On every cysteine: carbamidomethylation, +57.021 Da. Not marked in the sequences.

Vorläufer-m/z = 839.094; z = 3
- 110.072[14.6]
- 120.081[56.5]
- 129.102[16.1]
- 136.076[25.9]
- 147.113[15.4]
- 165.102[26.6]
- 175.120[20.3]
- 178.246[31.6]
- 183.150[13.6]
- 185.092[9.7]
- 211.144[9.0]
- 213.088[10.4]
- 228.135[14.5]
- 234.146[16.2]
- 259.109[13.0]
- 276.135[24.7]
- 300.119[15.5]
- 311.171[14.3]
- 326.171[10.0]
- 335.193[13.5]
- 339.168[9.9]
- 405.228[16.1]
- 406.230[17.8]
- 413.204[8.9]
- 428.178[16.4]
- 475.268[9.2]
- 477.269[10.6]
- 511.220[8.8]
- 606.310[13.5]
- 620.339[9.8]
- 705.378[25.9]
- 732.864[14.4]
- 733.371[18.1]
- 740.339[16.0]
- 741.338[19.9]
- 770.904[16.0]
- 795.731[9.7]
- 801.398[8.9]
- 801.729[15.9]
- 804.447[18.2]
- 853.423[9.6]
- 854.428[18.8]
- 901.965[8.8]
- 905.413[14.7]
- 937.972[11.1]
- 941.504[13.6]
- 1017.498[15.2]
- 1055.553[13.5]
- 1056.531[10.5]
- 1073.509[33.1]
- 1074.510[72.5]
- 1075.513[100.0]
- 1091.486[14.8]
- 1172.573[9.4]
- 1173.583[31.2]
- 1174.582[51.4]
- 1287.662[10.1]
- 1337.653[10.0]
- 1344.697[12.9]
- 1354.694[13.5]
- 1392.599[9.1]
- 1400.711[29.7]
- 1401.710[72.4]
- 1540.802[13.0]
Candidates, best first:
- LPSDQTAYVSVDALNHVVEAATSK, probability 99%
Chemical formula: C109H175N29O39
Theoretical neutral mass: 2514.2602 Da
Bond coverage: 17 of 23
Measured neutral mass: 2514.260 Da
Order not fixed by the main ion series: S3-D4, Q5-A7, Y8-V9, S10-V11, A13-L14
Interpreted peaks: 136.076 is Y immonium, 705.378 is y(7), 804.447 is y(8), 406.230 is y(4), 428.178 is int. PSDQ, 234.146 is y(2), 129.102 is y(1)-H2O, 770.904 is y(15)++, 801.729 is y(23)+++ isotope, 300.119 is int. PSD, 147.113 is y(1), 110.072 is H immonium, 183.150 is a(2), 941.504 is y(9), 606.310 is y(6), 1354.694 is y(13), 1055.553 is y(10), 335.193 is y(3), 1540.802 is y(15), 477.269 is y(5), 620.339 is y(12)++, 211.144 is b(2), 801.398 is y(23)+++, 413.204 is b(4), 901.965 is y(17)++
Likely interfering peptide: FQGGLVGYLGYDMVR (2+), giving 175.120 is y(1), 276.135 is b(2), 405.228 is y(3), 740.339 is y(6), 853.423 is y(7), 1073.509 is y(9), 1172.573 is y(10)

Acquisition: Source organism: Moorella thermoacetica ATCC 39073. Proteins extracted with 1% SDS and 8 M urea, sonicated, trypsin digested, C18 spin column cleanup; EASY-nano-LC 1200 coupled to Orbitrap Fusion Lumos, DDA, label-free. Sample details: strain: ATCC 39073. Digested with trypsin. Fragment spectra were generated by HCD and measured on Orbitrap Fusion Lumos.